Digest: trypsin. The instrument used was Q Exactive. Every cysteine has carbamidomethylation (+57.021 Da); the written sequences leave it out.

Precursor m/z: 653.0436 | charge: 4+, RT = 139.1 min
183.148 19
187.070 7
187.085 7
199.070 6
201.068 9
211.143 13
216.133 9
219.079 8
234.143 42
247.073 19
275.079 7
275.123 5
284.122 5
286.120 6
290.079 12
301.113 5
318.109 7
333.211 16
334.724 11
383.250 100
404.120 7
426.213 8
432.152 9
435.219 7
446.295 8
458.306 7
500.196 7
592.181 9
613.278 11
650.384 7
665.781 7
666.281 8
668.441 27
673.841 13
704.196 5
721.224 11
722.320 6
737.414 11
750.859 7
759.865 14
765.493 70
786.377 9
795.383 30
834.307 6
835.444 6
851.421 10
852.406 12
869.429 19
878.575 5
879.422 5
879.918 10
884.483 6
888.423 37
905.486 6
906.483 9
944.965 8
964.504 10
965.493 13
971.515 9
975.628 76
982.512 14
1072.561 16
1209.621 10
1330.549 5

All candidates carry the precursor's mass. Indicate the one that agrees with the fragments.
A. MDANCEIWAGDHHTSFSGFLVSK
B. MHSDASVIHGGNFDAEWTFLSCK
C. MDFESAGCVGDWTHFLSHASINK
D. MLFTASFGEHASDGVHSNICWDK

MDANCEIWAGDHHTSFSGFLVSK, candidate A.

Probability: 99%
Peaks accounted for: y2 234.143, y16^2 888.423, y15^2 795.383, b2 247.073, y10 1072.561, y3 333.211, y14^2 759.865, y12^2 673.841, b6 721.224, y7 737.414, y16-17^2 879.918, y11 1209.621, y2-18 216.133, y9 971.515, y15-18^2 786.377, b4 432.152, b5 592.181, a2 219.079, y17^2 944.965, y4 446.295, y14-18^2 750.859, y6 650.384, b3 318.109, int. NCE 404.120, y8 884.483, b7 834.307, b6-17 704.196, int. DAN 301.113, y16-18^2 879.422